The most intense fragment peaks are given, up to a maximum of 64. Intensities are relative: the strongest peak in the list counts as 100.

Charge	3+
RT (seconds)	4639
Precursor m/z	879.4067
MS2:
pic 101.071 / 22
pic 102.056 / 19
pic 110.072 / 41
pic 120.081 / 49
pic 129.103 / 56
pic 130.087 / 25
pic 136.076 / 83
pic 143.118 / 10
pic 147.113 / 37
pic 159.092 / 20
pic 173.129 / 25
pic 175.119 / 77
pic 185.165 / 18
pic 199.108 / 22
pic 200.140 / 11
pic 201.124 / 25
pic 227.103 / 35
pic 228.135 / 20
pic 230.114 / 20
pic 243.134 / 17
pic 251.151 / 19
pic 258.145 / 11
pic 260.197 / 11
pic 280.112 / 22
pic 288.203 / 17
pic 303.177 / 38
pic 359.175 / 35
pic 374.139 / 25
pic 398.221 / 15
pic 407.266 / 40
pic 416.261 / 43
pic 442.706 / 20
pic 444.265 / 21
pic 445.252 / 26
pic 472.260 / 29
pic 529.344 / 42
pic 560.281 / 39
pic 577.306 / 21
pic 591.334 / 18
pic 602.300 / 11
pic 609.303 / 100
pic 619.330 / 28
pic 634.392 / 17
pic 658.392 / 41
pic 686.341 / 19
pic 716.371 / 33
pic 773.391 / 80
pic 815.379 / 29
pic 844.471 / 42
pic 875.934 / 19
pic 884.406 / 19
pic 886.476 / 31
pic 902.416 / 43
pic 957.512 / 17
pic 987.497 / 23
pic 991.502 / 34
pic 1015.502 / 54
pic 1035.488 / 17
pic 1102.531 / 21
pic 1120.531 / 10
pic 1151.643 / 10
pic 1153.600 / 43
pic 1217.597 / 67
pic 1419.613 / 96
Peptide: RGWTGQESLSDSDPEM[Oxidation]WELLQR
Match confidence: 0.99
Chemical formula: C112H170N32O40S
Explained intensity: 54%
Protein: Serine hydroxymethyltransferase, mitochondrial (SHMT2, P34897)
Order not fixed by the main ion series: R1-Q6, D11-D13
Ions assigned:
y1 175.119
y2 303.177
y3 416.261
y4 529.344
y5 658.392
y6 844.471
y7 991.502
y8 1120.531
y9 1217.597
y9^2 609.303
b6 686.341
b7 815.379
b8 902.416
b9 1015.502
b10 1102.531
b13 1419.613
y9-CH4SO 1153.600
y9-CH4SO^2 577.306
b8-H2O 884.406
b8-H2O^2 442.706
a9 987.497
int SL-CO 173.129
int PE-CO 199.108
int SL 201.124
int PE 227.103
int EL 243.134
int PEM[Oxidation] 374.139
Imm-Q 101.071
Imm-E 102.056
Imm-W 159.092

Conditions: Organism(s): Homo sapiens. Sample conditions: material: bladder tissue; method: LC-MS/MS, Q Exactive HF. Fragmentation | HCD.